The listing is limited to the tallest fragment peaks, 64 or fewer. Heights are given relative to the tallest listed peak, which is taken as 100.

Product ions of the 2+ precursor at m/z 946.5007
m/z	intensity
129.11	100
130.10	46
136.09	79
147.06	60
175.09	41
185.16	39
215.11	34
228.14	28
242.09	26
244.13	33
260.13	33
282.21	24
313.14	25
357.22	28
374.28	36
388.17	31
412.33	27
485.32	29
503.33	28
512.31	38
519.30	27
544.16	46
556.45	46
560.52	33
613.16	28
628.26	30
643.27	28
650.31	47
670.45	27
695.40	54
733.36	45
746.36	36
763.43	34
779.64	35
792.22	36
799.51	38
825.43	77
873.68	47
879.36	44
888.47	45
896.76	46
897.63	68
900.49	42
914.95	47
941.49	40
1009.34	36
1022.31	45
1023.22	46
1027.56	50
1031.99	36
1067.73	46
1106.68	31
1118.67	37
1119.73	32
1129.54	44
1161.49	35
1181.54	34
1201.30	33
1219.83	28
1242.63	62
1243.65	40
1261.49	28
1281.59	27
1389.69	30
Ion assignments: [(147.06, "y1 +K"), (260.13, "y2 +L"), (374.28, "y3 +N"), (650.31, "y5 +FE"), (763.43, "y6 +I"), (388.17, "b3 +[Gln->pyro-Glu]-QYL"), (900.49, "b7"), (1129.54, "b9 +QT"), (1242.63, "b10 +I"), (129.11, "y1-H2O"), (242.09, "y2-H2O"), (357.22, "y3-NH3"), (613.16, "b5-H2O"), (485.32, "y4-H2O or b4-H2O"), (503.33, "y4 or b4"), (695.40, "y11++ or b11++"), (1389.69, "y11 or b11"), (136.09, "Imm-Y"), (1243.65, "b10 13C")]
Best hit: [Gln->pyro-Glu]-QYLDQIRQTIFENLK
Confidence: 0.99
Alternatives: none in contention
Modifications: cyclisation to pyroglutamate on the N-terminus
Formula: C86H134N22O26
Intensity explained: 33%
Backbone bonds with an ion: 7 of 14
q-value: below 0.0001
From protein: Histone deacetylase 3 (Hdac3, O88895)
Precursor neutral mass: 1890.987 Da

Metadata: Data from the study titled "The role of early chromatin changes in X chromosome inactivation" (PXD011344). Sample: Mus musculus. Sample details: strain: TX1072 female embryonic stem cell line or derived clone; material: embryonic stem cell nuclear extract; extract: anti-FLAG immunoprecipitation, on-bead digest. Proteins were subjected to digestion with trypsin. The fragmentation method was HCD, and the measurements were made on Orbitrap Fusion. Expect fragment mass errors of up to 0.5 m/z.